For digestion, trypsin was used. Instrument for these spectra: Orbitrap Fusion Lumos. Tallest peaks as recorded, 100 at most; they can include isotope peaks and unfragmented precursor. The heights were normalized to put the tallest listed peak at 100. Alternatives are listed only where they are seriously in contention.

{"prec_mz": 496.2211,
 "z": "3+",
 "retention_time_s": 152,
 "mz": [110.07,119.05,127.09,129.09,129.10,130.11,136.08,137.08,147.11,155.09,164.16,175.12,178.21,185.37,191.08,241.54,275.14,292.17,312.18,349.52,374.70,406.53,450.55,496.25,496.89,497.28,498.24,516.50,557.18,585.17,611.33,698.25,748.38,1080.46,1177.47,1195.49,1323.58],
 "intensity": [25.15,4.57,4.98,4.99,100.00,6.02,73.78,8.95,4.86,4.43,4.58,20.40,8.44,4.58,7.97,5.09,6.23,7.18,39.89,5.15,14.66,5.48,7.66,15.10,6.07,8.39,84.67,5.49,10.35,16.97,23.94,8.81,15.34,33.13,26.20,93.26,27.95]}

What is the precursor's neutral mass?
1485.641 Da, obtained as 3 × (m/z − 1.00728).

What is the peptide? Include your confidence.
YKDGC[Carbamidomethyl]DHIGEHR (almost certain)

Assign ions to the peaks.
{"110.07": "imm H", "136.08": "imm Y", "137.08": "imm Y 13C", "175.12": "y1", "275.14": "b2-NH3", "292.17": "b2", "312.18": "y2", "374.70": "y6++", "498.24": "y4", "611.33": "y5", "748.38": "y6", "1080.46": "y9", "1177.47": "y10-H2O", "1195.49": "y10", "1323.58": "y11"}

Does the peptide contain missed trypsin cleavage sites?
Missed after K2; count 1.

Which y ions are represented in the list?
y1, y2, y4, y5, y6, y9, y10 and y11.

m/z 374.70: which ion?
m/z 374.70 is labelled y6++, which refers to the last 6 residues (HIGEHR), charge 2+.